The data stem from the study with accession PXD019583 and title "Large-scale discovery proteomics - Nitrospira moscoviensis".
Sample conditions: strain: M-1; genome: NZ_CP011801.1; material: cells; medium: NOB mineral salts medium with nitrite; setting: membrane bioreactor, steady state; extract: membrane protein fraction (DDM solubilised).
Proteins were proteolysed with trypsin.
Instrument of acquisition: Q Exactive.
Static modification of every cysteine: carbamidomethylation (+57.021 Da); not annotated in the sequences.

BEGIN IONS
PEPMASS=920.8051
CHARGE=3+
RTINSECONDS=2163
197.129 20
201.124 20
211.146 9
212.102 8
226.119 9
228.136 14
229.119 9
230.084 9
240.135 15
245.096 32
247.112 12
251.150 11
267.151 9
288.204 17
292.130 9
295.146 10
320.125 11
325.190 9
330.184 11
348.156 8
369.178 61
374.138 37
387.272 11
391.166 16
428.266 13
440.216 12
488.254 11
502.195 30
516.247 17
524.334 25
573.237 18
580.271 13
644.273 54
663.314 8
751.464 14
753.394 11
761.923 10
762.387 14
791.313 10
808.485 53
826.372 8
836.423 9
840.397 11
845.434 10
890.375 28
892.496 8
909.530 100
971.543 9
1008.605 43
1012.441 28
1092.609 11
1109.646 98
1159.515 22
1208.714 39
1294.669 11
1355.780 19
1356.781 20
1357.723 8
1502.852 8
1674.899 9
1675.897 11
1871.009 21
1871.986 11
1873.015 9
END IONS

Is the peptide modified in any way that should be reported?
Yes. To be listed: oxidation on M2 and oxidation on M4.

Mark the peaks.
288.204 → y2 +IR
387.272 → y3 +V
524.334 → y4 +H
751.464 → y6 +NI
808.485 → y7 +G
909.530 → y8 +T
1008.605 → y9 +V
1109.646 → y10 +T
1208.714 → y11 +V
1355.780 → y12 +F
1502.852 → y13 +F
1674.899 → y15 +GD
1871.009 → y17 +PV
971.543 → y18++ +A
247.112 → b2 +VM[Oxidation]
890.375 → b8
892.496 → y8-NH3
1092.609 → y10-NH3
197.129 → internal PV
201.124 → internal VT
228.136 → internal NI
240.135 → internal AAP
245.096 → internal M[Oxidation]P
251.150 → internal IH
267.151 → internal FF-CO
295.146 → internal FF
320.125 → internal GDF
325.190 → internal APVG
369.178 → internal PVGD
374.138 → internal PM[Oxidation]E
502.195 → internal PM[Oxidation]EQ
516.247 → internal PVGDF
573.237 → internal PM[Oxidation]EQA
644.273 → internal PM[Oxidation]EQAA
663.314 → internal PVGDFF
1356.781 → y12 M+1
1675.897 → y15 M+1

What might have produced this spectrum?
VM[Oxidation]PM[Oxidation]EQAAPVGDFFVTVTGNIHVIR
Posterior probability: 0.99

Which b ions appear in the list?
b2 and b8.

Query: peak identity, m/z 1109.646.
mz=1109.646; ion=y10; description=the last 10 residues (TVTGNIHVIR), charge 1+

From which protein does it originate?
Adenosylhomocysteinase (ahcY, A0A0K2G8F8), residues 253 to 277.